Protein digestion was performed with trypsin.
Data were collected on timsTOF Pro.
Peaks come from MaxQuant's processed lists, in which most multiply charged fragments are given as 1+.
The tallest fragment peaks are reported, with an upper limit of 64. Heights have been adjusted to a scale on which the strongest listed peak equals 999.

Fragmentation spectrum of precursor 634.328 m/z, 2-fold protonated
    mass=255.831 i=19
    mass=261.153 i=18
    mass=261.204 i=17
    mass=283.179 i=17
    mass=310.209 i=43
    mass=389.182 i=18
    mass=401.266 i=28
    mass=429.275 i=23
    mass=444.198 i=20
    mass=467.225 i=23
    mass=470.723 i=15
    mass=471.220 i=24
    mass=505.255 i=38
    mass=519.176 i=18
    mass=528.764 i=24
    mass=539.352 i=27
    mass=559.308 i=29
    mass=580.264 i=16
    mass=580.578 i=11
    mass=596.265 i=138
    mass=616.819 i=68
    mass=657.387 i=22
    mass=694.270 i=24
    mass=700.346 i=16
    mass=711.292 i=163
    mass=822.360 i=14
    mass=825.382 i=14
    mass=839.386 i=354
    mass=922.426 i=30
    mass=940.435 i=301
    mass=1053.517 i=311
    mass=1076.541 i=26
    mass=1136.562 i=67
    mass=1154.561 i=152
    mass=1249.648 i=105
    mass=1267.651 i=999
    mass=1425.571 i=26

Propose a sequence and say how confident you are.
LTLTKDEYER (0.99)

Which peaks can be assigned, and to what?
467.225 is y3, 596.265 is y4, 711.292 is y5, 839.386 is y6, 940.435 is y7, 470.723 is y7^2, 1053.517 is y8, 1154.561 is y9, 694.270 is y5-17, 822.360 is y6-17, 922.426 is y7-18, 1136.562 is y9-18, 310.209 is b3-18, 539.352 is b5-18, 1267.651 is prec

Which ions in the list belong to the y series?
y3, y4, y5, y6, y7, y8 and y9.

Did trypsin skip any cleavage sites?
The count is 1, after K5.

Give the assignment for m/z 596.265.
The peak at m/z 596.265 is assigned to y4, which represents the last 4 residues (EYER), charge 1+.